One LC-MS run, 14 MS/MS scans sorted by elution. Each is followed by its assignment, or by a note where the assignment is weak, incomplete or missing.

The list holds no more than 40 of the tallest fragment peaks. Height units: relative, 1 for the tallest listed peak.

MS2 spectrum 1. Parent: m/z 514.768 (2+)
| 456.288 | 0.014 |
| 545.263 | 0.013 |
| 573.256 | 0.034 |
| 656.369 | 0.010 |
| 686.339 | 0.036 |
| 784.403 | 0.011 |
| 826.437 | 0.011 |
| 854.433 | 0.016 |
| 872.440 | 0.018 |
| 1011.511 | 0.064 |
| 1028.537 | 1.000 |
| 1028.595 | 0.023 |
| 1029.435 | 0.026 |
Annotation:
y4: 456.288
y6: 656.369
y8: 872.440
b5: 573.256
b6: 686.339
b8: 854.433
a5: 545.263
a8: 826.437
precursor: 1028.537
Proposed sequence: RSEAELPAR
Chance of being right: 0.90

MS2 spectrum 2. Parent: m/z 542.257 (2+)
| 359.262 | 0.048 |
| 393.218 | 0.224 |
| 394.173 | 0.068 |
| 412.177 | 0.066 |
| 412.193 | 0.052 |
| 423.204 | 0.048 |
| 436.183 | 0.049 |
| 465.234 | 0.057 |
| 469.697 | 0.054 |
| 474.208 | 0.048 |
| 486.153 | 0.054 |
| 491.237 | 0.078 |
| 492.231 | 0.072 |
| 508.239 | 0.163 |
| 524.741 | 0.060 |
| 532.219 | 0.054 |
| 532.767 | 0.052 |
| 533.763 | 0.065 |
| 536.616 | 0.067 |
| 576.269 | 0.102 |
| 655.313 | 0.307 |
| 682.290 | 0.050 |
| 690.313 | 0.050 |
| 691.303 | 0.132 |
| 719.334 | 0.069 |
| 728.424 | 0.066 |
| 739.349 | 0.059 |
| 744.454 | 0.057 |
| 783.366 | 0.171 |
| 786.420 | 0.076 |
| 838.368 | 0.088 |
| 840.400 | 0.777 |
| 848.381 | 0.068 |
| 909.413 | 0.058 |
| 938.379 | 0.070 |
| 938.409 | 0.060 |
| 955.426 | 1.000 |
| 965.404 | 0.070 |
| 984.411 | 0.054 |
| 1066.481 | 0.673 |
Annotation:
y3: 393.218
y4: 508.239
y5: 655.313
y6: 783.366
y7: 840.400
y8: 955.426
b5: 576.269
b6: 691.303
b7: 838.368
b8: 909.413
y7-NH3^2: 412.193
y8-NH3: 938.409
y8-NH3^2: 469.697
b4-NH3: 412.177
Proposed sequence: KDGQFDFAR
Chance of being right: 0.99

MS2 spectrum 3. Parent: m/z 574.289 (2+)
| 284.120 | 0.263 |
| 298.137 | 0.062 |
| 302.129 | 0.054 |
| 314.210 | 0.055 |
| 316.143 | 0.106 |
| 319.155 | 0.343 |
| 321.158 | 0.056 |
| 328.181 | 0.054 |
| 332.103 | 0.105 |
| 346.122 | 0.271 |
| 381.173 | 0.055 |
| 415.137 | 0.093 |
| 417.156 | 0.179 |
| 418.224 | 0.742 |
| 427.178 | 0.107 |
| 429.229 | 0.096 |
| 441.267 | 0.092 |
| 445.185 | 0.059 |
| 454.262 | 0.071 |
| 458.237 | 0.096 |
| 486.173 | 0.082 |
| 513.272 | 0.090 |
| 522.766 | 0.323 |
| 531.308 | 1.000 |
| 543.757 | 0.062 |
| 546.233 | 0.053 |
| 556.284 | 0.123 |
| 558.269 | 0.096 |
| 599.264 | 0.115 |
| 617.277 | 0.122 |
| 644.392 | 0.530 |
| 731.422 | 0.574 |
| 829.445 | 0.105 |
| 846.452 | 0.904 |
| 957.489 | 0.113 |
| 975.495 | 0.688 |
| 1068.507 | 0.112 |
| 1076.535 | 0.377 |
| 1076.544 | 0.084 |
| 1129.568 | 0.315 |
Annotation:
y3: 319.155
y4: 418.224
y5: 531.308
y6: 644.392
y7: 731.422
y8: 846.452
y9: 975.495
y10: 1076.544
b3: 302.129
b4: 417.156
b6: 617.277
y9-H2O: 957.489
b3-H2O: 284.120
b5-H2O: 486.173
b6-H2O: 599.264
internal EDS: 332.103
internal TED: 346.122
internal DSII: 429.229
internal IIVD: 441.267
Proposed sequence: ATEDSIIVDGK
Chance of being right: 0.99

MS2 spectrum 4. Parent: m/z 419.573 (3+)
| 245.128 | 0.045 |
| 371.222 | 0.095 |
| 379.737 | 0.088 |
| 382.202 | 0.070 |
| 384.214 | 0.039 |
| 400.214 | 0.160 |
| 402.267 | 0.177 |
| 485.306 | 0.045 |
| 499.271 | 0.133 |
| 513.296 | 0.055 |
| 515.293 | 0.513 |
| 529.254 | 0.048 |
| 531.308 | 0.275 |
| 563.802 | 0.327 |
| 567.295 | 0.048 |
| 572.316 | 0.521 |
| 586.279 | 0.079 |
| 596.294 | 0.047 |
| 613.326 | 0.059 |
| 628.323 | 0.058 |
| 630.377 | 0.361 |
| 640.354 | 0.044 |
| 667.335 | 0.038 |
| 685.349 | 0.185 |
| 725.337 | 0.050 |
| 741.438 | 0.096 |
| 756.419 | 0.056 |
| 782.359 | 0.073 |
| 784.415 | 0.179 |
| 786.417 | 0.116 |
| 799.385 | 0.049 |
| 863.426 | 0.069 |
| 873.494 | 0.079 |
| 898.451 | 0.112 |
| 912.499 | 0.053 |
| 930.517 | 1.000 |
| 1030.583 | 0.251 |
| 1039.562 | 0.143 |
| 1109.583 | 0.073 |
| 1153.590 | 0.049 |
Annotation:
y4: 402.267
y5: 531.308
y6: 630.377
y7^2: 379.737
y8: 873.494
y9: 930.517
y10^2: 515.293
y11^2: 572.316
y5-H2O: 513.296
y7-NH3: 741.438
y7-NH3^2: 371.222
y9-H2O: 912.499
y11-NH3^2: 563.802
internal VGDK: 400.214
Proposed sequence: INVGDKVEGVVK
Chance of being right: 0.99

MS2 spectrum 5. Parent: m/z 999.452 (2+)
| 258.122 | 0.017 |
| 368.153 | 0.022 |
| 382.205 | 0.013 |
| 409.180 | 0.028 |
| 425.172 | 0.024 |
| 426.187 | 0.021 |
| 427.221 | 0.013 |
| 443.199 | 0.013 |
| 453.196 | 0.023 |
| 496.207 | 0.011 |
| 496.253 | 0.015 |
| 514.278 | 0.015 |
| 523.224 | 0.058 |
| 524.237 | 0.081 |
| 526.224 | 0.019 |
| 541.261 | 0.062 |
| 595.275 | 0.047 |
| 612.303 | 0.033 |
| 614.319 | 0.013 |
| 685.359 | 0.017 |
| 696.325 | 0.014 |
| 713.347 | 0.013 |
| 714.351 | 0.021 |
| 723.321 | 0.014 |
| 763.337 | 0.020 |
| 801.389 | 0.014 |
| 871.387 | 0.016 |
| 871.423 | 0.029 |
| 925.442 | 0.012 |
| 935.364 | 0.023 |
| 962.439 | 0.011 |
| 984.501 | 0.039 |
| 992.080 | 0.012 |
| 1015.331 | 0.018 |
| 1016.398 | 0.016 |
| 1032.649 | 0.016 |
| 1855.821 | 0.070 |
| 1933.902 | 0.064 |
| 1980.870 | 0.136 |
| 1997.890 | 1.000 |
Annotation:
y3: 409.180
y4: 523.224
y17^2: 871.387
y18: 1855.821
b7: 541.261
b8: 612.303
b9: 713.347
b11: 871.423
b12: 984.501
b5-NH3: 368.153
b6-NH3: 425.172
b7-NH3: 524.237
b8-NH3: 595.275
b9-NH3: 696.325
a9: 685.359
precursor: 1997.890
Proposed sequence: AANAGGVATSALEM[Oxidation]SQNSM[Oxidation]R
Chance of being right: 0.90

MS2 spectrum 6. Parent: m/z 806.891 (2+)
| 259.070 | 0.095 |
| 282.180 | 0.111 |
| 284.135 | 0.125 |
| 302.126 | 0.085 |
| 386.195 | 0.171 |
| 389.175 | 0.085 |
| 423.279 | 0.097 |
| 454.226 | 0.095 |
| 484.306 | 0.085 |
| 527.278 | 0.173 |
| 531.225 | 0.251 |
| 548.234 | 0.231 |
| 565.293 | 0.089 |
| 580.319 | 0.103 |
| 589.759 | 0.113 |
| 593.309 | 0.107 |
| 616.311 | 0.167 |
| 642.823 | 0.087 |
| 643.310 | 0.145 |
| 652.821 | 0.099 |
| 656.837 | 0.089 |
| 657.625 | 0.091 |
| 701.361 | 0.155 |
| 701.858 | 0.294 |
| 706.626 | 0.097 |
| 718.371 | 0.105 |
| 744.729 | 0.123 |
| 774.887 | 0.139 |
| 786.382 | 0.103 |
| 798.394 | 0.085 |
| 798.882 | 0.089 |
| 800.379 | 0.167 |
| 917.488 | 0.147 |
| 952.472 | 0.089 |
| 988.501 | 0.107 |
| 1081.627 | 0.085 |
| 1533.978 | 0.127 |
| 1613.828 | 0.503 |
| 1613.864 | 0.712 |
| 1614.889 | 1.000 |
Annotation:
y7: 718.371
y9: 952.472
b5: 548.234
b6-H2O: 643.310
precursor-NH3^2: 798.394
Proposed sequence: GIM[Oxidation]ETIYANISDAAK
Chance of being right: 0.60
Other contenders: none of these (0.40)

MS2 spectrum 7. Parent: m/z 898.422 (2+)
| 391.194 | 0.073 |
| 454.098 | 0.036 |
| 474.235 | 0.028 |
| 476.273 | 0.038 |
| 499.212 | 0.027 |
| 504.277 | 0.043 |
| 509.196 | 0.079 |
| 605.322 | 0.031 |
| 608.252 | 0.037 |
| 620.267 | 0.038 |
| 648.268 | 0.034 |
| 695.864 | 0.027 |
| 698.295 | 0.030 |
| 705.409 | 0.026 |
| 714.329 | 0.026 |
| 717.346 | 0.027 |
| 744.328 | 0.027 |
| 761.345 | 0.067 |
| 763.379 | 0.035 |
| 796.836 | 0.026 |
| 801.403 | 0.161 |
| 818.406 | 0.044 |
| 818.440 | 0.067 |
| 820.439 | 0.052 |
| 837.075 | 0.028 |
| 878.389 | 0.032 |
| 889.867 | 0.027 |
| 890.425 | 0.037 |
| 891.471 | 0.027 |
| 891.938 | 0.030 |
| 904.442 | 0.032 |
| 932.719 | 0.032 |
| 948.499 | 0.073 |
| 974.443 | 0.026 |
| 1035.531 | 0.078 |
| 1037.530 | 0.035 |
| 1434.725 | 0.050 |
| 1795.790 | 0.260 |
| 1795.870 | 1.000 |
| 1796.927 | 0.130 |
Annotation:
y7: 705.409
y8: 820.439
y9: 891.471
y10: 948.499
y11: 1035.531
b6: 648.268
b7: 761.345
b5-H2O: 499.212
b7-NH3: 744.328
a6: 620.267
precursor: 1795.870
Proposed sequence: ASTEQMISGADTLLSSGK
Chance of being right: 0.90

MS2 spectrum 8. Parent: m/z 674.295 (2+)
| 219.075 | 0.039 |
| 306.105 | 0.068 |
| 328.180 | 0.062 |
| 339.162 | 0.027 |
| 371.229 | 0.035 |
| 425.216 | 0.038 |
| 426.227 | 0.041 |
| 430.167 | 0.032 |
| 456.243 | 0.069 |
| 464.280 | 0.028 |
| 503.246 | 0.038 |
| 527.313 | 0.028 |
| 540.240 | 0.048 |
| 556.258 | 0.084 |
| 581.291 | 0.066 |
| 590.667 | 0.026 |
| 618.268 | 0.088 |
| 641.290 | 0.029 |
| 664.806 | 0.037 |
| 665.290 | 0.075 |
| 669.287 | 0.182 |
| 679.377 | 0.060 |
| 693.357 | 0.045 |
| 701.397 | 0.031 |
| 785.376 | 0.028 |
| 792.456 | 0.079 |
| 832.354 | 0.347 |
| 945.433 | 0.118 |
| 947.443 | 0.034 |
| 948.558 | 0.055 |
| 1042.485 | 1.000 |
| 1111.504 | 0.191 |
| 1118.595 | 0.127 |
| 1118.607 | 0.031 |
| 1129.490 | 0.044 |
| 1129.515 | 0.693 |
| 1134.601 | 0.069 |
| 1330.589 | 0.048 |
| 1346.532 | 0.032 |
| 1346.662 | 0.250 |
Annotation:
y3: 425.216
y4: 540.240
y5: 669.287
y6: 832.354
y7: 945.433
y8: 1042.485
y9: 1129.515
y9-H2O: 1111.504
y9-H2O^2: 556.258
precursor-H2O^2: 665.290
internal PLYE: 503.246
Proposed sequence: SMSPLYEDFMK
Chance of being right: 0.99

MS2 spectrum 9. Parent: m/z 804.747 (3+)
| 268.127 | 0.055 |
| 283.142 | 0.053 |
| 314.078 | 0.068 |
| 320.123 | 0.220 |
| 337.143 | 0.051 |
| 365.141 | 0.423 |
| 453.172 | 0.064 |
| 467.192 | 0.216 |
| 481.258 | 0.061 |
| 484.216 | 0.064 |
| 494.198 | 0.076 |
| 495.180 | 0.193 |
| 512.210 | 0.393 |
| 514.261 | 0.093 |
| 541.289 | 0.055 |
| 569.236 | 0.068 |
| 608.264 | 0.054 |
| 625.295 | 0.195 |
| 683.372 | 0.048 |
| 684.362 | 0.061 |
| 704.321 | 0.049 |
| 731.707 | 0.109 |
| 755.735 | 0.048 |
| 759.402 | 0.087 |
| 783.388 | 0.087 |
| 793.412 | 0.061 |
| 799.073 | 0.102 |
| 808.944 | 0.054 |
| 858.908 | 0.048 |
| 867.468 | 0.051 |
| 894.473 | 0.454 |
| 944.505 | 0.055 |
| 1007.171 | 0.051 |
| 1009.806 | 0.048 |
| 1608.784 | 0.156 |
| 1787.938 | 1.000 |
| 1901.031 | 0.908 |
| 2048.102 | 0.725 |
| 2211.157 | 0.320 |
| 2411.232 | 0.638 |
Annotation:
y8^2: 481.258
y13^2: 759.402
y14^2: 808.944
y16: 1787.938
y16^2: 894.473
y17: 1901.031
y18: 2048.102
y18^3: 683.372
y19: 2211.157
b3: 365.141
b4: 512.210
b5: 625.295
y8-NH3: 944.505
b4-H2O: 494.198
b4-NH3: 495.180
b5-NH3: 608.264
a3: 337.143
a4: 484.216
precursor-NH3^3: 799.073
Proposed sequence: SNYFIGNVEEGLKESETVIKR
Chance of being right: 0.90

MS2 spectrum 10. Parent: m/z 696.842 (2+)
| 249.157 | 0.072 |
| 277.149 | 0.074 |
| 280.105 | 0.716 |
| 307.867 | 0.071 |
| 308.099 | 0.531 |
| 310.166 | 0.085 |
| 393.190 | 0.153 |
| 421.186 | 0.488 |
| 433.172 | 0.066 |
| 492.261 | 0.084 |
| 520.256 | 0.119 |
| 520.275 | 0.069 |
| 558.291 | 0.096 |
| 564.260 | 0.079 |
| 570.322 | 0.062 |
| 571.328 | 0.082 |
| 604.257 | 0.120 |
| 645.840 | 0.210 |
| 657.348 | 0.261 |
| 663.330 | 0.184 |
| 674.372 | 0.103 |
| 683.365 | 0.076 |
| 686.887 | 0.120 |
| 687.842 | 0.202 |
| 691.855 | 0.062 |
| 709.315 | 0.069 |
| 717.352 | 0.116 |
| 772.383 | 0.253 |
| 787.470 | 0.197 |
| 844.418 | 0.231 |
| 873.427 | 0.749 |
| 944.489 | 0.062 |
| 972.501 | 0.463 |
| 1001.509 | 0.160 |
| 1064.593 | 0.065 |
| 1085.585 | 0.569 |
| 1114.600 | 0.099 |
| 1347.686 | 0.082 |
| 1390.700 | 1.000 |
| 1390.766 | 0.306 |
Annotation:
y4: 570.322
y5: 657.348
y6: 772.383
y7: 873.427
y8: 972.501
y9: 1085.585
b2: 308.099
b3: 421.186
b4: 520.256
a2: 280.105
a3: 393.190
a4: 492.261
precursor-H2O^2: 687.842
Proposed sequence: C[Carbamidomethyl]FIVTDSFLYK
Chance of being right: 0.99

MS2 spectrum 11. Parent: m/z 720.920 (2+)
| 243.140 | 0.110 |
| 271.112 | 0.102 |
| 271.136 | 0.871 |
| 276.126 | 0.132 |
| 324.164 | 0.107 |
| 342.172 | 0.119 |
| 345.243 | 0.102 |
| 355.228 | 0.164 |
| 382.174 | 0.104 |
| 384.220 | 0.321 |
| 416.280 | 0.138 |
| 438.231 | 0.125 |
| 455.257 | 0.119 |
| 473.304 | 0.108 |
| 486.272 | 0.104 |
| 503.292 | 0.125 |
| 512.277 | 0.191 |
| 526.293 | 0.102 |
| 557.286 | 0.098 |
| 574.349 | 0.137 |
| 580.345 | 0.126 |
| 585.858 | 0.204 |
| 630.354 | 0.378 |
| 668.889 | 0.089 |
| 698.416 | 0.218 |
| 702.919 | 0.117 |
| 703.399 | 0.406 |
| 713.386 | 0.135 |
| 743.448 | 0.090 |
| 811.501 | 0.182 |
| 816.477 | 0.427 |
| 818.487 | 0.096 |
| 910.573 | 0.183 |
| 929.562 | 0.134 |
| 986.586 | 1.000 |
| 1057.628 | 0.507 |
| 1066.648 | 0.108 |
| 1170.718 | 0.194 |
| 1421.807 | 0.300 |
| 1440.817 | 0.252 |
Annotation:
y3: 345.243
y4: 416.280
y5: 473.304
y6: 574.349
y7: 703.399
y8: 816.477
y9: 929.562
y10: 986.586
y11: 1057.628
y12: 1170.718
y12^2: 585.858
b3: 271.136
b4: 384.220
b5: 455.257
b6: 512.277
b5-NH3: 438.231
a3: 243.140
internal LAGL: 355.228
Proposed sequence: NGVLAGLLETGAVVK
Chance of being right: 0.99

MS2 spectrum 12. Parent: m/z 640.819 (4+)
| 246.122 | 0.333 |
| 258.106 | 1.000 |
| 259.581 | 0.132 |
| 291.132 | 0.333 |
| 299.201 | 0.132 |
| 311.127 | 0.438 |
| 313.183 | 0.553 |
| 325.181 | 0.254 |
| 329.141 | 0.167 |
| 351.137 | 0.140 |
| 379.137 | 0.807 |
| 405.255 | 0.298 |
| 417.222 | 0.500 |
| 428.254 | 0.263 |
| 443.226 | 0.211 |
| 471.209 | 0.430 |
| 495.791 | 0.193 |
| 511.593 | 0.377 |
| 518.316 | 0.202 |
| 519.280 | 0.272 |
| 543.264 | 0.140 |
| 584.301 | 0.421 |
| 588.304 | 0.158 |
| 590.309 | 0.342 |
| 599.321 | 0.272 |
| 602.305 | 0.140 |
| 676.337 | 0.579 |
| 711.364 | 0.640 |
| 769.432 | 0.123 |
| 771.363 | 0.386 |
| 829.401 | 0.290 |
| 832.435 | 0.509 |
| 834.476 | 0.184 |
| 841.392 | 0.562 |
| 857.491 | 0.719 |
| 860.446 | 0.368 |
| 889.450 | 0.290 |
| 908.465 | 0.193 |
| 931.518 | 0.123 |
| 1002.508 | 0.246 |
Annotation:
y4: 519.280
y5: 590.309
y8^2: 417.222
y11^2: 602.305
y13^2: 711.364
y16^2: 860.446
b3: 258.106
b4: 329.141
b6: 471.209
b10: 841.392
b4-H2O: 311.127
internal LQA: 313.183
internal AFC[Carbamidomethyl]: 379.137
Proposed sequence: AADAAAAIGEGLQAFC[Carbamidomethyl]IPGSVADTRK
Chance of being right: 0.90

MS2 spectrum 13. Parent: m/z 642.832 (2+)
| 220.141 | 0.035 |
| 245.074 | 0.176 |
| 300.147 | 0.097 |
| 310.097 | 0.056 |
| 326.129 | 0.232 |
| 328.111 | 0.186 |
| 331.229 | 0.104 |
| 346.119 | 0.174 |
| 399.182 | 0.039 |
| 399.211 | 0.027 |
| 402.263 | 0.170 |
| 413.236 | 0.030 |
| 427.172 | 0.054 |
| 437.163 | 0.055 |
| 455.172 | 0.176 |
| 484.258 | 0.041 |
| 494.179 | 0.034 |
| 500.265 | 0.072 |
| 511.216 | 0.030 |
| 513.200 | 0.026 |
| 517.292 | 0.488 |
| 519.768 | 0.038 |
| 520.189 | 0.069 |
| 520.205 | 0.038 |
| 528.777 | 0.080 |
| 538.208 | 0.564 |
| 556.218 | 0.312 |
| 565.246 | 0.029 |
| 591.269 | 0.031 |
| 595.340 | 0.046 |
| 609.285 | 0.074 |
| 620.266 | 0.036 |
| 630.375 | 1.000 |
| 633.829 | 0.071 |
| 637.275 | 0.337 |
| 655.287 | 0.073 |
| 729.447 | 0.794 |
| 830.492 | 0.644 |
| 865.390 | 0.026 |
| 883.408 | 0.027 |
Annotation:
y3: 331.229
y4: 402.263
y5: 517.292
y6: 630.375
y7: 729.447
y8: 830.492
b3: 326.129
b4: 455.172
b5: 556.218
b6: 655.287
b8: 883.408
y5-NH3: 500.265
y10-H2O^2: 528.777
b4-H2O: 437.163
b5-H2O: 538.208
b6-H2O: 637.275
b8-H2O: 865.390
precursor-H2O^2: 633.829
internal DE: 245.074
internal DET-H2O: 328.111
internal DET: 346.119
internal LDAL: 413.236
Proposed sequence: [Gln->pyro-Glu]-QVDETVLDALAK
Chance of being right: 0.99

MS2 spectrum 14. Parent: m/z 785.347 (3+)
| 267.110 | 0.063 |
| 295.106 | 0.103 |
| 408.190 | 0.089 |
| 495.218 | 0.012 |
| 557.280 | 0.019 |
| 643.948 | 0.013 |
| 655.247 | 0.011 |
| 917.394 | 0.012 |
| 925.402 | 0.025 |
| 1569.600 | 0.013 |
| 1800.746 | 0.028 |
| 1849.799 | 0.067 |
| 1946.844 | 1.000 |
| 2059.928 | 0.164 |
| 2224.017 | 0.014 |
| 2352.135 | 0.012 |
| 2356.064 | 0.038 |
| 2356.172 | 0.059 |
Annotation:
y4: 557.280
y15: 1849.799
y15^2: 925.402
y16: 1946.844
y17: 2059.928
b2: 295.106
b3: 408.190
a2: 267.110
internal PPDAN: 495.218
internal PPDANC[Carbamidomethyl]: 655.247
Proposed sequence: MYLPPDANC[Carbamidomethyl]LLSC[Carbamidomethyl]FDHC[Carbamidomethyl]IK
Chance of being right: 0.60
Other contenders: none of these (0.40)

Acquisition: Proteins were cut into peptides with trypsin.